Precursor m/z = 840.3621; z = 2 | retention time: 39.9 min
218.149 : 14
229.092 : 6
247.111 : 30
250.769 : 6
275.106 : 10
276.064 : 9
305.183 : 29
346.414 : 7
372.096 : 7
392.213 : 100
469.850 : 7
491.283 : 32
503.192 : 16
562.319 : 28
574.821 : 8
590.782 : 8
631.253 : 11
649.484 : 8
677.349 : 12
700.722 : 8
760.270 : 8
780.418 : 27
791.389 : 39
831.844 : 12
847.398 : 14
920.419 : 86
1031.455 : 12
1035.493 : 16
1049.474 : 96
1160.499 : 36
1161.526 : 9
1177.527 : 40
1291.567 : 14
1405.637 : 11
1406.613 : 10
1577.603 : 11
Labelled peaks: y(2) at 218.149, y(3) at 305.183, y(4) at 392.213, y(5) at 491.283, y(6) at 562.319, y(7) at 677.349, y(8) at 791.389, y(9) at 920.419, y(10) at 1049.474, y(11) at 1177.527, y(12) at 1291.567, y(13) at 1406.613, b(4) at 503.192, b(5) at 631.253, y(10)-H2O at 1031.455, y(11)-NH3 at 1160.499, p-NH3²⁺ at 831.844, int(C(+57.02)N(+0.98)) at 276.064
Putative peptide: LC(+57.02)N(+0.98)NQEENDAVSSAK
Probability: 75%
Could also be: LC(+57.02)NN(+0.98)QEENDAVSSAK (25%)
Neutral mass: 1678.710 Da

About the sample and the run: The biological material was derived from Homo sapiens. Conditions of this sample: run type: fraction series; material: cell lysate tryptic digest; method: 2D SCX-RP UHPLC-MS/MS, long gradients; fraction: SCX 10 mM salt step. The digesting enzyme was trypsin. The fragmentation method was HCD.